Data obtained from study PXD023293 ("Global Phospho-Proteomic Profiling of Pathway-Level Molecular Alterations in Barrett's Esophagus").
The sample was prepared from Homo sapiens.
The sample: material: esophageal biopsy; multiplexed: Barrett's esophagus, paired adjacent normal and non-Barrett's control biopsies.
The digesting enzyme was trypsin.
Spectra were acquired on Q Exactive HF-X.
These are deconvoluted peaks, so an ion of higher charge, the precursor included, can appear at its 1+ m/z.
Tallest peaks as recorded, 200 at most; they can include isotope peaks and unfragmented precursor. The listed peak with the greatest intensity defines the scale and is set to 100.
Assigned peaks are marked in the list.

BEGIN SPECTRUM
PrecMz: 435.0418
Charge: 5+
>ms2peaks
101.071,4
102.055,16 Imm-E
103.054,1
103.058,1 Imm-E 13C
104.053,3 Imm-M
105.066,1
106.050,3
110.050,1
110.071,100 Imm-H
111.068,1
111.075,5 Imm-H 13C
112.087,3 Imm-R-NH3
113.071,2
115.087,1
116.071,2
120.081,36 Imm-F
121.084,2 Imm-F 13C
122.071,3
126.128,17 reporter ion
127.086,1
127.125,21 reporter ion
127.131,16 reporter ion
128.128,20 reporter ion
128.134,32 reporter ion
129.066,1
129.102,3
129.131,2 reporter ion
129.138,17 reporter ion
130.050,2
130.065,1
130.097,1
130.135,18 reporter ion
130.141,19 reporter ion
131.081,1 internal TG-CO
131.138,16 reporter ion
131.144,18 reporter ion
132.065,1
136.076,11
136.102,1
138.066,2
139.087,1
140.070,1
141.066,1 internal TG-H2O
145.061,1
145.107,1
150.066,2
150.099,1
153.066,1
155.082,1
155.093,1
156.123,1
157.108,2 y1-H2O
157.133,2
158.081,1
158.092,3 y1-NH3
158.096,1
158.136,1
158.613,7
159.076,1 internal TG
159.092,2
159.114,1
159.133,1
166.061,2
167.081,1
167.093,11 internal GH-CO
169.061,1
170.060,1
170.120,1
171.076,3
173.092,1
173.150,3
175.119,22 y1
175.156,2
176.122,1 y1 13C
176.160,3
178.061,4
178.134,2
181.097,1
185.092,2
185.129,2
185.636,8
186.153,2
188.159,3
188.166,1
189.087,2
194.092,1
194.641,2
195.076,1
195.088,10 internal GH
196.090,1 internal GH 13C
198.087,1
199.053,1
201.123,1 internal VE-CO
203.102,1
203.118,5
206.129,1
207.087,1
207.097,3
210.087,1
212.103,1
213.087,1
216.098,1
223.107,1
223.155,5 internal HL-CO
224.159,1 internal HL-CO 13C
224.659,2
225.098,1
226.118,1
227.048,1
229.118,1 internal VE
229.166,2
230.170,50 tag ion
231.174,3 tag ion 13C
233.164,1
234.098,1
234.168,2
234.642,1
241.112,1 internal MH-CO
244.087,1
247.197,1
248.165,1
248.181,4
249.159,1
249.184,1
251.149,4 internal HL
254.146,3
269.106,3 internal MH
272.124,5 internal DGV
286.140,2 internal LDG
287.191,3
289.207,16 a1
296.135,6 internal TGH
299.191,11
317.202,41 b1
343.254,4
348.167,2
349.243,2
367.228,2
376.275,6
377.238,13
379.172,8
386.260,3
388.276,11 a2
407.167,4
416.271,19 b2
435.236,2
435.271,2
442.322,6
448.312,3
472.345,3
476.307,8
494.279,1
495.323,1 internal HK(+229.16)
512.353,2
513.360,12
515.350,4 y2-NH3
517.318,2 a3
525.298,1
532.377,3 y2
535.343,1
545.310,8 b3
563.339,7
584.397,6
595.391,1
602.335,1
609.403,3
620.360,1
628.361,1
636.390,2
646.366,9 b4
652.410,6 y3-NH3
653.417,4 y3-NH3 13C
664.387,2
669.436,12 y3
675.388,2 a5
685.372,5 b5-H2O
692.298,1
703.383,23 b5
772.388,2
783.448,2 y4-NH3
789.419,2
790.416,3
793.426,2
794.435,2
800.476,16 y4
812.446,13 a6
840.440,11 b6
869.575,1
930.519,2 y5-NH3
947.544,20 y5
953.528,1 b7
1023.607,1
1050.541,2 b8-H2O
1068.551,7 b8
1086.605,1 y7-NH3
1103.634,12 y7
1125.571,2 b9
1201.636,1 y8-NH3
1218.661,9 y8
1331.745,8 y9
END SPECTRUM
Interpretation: (+229.16)-SVETGHLDGVFMHK(+229.16)R - near certain
PTMs: a TMT 6/10/11-plex tag on the N-terminus and a TMT 6/10/11-plex tag on K14; Monoisotopic mass: 2170.1723 Da; Mass error: +0.2 ppm; Bond coverage: 14 of 14; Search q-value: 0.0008; Neutral mass: 2170.173 Da; Order taken from the database: none